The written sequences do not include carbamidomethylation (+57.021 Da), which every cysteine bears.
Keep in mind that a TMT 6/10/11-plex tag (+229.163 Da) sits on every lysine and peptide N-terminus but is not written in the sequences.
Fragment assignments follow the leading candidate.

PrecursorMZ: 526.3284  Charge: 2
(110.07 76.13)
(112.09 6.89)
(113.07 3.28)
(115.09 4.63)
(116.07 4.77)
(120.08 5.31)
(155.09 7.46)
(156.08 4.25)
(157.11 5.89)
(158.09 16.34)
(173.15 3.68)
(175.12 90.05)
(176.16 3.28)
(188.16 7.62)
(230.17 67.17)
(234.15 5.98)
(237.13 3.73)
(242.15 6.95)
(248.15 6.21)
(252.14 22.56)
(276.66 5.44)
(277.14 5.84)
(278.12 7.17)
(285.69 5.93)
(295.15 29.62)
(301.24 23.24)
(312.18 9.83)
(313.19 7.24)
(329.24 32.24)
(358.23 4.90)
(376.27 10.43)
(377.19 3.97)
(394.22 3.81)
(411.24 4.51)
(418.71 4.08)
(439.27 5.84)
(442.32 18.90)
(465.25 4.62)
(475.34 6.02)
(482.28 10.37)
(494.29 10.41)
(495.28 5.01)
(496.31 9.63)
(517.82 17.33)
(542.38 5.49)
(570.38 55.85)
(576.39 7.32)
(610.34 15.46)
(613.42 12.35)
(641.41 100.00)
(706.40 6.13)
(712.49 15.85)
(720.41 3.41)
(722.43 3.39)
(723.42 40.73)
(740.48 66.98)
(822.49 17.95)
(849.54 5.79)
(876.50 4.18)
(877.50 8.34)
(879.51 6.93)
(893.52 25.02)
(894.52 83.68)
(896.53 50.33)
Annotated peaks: H immonium at 110.07 | R-NH3 immonium at 112.09 | y1-H2O at 157.11 | y1-NH3 at 158.09 | y1 at 175.12 | cleaved tag at 230.17 | internal VH at 237.13 | internal LQ at 242.15 | y2-NH3 at 295.15 | a1 at 301.24 | y2 at 312.18 | internal LQA at 313.19 | b1 at 329.24 | y3-NH3 at 394.22 | y3 at 411.24 | b6 2+ at 439.27 | b2 at 442.32 | y4-NH3 at 465.25 | y4 at 482.28 | parent-NH3 2+ at 517.82 | a3 at 542.38 | b3 at 570.38 | y5 at 610.34 | a4 at 613.42 | b4 at 641.41 | y6-NH3 at 706.40 | a5 at 712.49 | y6 at 723.42 | b5 at 740.48
Interpretation: VLQAVHR (confidence 0.99)
Mods: only the fixed ones; Cleavages seen: 6 of 6

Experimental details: Digested with trypsin. Fragmentation | HCD.